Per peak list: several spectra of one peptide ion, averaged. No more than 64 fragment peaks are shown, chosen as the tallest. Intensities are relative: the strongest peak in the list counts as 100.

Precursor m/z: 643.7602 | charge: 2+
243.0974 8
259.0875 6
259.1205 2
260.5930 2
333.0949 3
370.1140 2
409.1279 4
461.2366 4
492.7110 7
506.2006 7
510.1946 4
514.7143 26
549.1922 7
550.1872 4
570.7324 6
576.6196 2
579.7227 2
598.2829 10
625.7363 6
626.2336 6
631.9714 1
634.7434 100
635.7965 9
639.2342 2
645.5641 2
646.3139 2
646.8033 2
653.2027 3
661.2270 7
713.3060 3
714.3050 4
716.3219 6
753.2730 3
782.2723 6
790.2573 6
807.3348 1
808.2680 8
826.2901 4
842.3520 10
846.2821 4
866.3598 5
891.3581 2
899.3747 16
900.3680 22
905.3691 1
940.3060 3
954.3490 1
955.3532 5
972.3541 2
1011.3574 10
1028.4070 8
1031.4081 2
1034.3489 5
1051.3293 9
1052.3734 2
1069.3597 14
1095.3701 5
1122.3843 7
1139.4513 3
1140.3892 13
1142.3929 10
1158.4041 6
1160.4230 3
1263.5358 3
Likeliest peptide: EEEGEDHQDAK - confident, 99%
Mods: none
Calculated mass: 1285.5059 Da
Intensity explained: 59%
Bond coverage: 9 of 10
Ions assigned:
mz,ion
259.0875,b2
370.1140,b3-18
461.2366,y4
506.2006,y9-17(2+)
510.1946,EDHQ internal
514.7143,y9(2+)
570.7324,y10-17(2+)
598.2829,y5
634.7434,prec-18(2+)
713.3060,y6
808.2680,b7-18
826.2901,b7
842.3520,y7
899.3747,y8
954.3490,b8
1011.3574,y9-17
1028.4070,y9
1051.3293,b9-18
1069.3597,b9
1122.3843,b10-18
1139.4513,y10-18
1140.3892,b10

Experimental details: Sample origin: Zea mays. Fragmentation by CID.